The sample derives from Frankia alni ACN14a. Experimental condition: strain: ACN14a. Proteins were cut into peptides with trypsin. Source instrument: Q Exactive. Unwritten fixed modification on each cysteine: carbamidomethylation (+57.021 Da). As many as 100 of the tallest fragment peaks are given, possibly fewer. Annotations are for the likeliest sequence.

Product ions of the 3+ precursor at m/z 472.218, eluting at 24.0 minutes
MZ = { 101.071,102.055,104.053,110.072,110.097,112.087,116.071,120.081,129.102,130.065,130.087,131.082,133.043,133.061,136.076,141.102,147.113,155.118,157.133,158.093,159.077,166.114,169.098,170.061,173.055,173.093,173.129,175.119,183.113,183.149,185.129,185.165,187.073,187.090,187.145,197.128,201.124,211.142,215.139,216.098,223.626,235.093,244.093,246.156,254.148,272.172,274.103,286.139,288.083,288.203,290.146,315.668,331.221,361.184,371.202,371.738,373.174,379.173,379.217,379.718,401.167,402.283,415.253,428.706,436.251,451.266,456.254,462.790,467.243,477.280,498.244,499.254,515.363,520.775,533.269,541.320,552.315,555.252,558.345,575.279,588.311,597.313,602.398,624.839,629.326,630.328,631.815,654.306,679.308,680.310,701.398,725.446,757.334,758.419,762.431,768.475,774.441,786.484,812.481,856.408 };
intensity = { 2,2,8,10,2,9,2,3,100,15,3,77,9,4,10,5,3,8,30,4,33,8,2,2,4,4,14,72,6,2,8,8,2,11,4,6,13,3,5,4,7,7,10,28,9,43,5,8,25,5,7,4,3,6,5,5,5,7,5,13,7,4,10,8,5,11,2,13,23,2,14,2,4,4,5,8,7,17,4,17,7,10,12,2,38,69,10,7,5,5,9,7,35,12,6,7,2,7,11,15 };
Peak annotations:
175.119  y1
246.156  y2
361.184  y3
498.244  y4
597.313  y5
757.334  y6
379.173  y6(2+)
856.408  y7
428.706  y7(2+)
159.077  b2
274.103  b3
158.093  y1-NH3
131.082  a2
244.093  internal ADG
286.139  internal GDL
288.083  internal DGD
401.167  internal DGDL
110.072  imm H
112.087  imm R-NH3
133.043  imm C(cam)
Peptide matches:
1. SADGDLVCVHDAR, very high, 99%
Elemental formula: C56H91N19O22S | Theoretical neutral mass: 1413.6307 Da | Share of listed intensity explained: 33% | Protein: GP-PDE domain-containing protein (FRAAL5997, Q0RD52) | Species: Frankia alni